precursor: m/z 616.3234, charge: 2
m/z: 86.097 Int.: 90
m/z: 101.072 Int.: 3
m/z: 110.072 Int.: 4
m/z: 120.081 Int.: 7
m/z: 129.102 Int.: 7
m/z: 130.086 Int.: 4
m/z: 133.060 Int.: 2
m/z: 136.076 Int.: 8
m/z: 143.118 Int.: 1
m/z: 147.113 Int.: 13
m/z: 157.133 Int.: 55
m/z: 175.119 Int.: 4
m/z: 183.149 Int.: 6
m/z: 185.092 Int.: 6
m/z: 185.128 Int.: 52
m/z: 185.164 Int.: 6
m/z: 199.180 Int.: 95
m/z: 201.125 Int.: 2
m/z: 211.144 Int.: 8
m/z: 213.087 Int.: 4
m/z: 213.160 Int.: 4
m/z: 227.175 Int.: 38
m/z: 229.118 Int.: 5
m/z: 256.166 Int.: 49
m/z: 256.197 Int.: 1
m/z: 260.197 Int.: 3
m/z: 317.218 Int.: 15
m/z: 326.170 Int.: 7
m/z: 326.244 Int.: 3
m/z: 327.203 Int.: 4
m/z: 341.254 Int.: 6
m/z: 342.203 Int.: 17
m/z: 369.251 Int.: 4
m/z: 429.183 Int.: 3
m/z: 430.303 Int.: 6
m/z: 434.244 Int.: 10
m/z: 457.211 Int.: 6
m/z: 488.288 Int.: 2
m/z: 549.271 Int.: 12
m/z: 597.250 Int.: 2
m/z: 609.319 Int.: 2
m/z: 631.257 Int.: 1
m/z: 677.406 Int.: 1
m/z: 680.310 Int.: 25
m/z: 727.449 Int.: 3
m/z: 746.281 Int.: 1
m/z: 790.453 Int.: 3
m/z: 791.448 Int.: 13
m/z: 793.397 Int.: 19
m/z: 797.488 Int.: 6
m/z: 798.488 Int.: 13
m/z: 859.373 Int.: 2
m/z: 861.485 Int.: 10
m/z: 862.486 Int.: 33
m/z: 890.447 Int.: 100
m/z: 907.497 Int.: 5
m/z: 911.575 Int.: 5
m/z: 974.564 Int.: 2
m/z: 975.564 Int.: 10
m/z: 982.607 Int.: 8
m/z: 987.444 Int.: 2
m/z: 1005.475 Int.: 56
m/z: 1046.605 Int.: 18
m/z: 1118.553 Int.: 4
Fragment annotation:
147.113: y1 +K
260.197: y2 +L
434.244: y3 +C[Propionamide]
549.271: y4 +D
680.310: y5 +M
793.397: y6 +L
890.447: y7 +P
1005.475: y8 +D
1118.553: y9 +I
227.175: b2 +LI
342.203: b3 +D
129.102: y1-H2O
130.086: y1-NH3
199.180: a2
183.149: internal PL-CO
185.092: internal DP-CO
201.125: internal ID-CO
211.144: internal PL
213.087: internal DP
229.118: internal ID
326.170: internal IDP
457.211: internal DPLM
631.257: internal PLMDC[Propionamide]
86.097: Imm-L/I
Assignment: LIDPLMDC[Propionamide]LK
Reliability: strong, 90%
Mods: propionamide on C8
Chemical formula: C54H94N12O16S2
Matched intensity: 59%
Cleavages seen: 9 of 9
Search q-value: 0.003
Measured neutral mass: 1230.632 Da
Residues the ladder does not order: none

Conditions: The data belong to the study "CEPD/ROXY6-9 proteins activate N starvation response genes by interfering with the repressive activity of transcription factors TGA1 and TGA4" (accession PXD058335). Source species: Arabidopsis thaliana. Experimental condition: strain: Col-0; material: root; treatment: biotin 150 µM, 1 h; extract: streptavidin pull-down of biotinylated proteins. Digest: trypsin. Instrument | Q Exactive HF. Fragment m/z values are singly charged equivalents where a charge could be assigned, and as recorded otherwise.